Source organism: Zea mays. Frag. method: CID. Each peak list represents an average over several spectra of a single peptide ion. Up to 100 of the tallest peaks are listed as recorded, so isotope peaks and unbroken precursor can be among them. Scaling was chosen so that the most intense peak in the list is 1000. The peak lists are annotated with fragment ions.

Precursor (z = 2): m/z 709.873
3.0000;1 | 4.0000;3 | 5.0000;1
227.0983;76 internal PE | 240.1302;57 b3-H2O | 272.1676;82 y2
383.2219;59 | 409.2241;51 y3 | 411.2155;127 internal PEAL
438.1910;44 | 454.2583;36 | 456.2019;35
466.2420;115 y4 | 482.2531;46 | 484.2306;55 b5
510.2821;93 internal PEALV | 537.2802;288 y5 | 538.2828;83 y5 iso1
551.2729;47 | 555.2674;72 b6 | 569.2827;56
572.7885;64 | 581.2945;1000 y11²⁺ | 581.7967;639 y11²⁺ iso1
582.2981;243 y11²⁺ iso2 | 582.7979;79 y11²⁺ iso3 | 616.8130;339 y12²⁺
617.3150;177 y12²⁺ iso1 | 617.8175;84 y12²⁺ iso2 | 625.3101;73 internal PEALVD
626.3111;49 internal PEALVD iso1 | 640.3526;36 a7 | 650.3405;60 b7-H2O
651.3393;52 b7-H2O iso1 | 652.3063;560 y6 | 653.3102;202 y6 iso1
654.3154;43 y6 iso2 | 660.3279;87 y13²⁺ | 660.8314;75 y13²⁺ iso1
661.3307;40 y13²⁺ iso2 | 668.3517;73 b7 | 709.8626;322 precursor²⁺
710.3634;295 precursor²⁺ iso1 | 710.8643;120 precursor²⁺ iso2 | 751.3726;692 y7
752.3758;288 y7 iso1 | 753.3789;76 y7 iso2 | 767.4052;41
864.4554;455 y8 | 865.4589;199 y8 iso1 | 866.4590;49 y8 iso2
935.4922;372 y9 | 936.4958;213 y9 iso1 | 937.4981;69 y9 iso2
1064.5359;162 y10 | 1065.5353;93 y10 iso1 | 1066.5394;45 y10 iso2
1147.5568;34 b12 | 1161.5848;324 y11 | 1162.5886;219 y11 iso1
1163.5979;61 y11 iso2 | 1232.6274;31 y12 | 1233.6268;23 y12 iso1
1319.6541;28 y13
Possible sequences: {"VSAPEALVDAGHPR": "99%"}
Modifications: none | Order taken from the database: P13-R14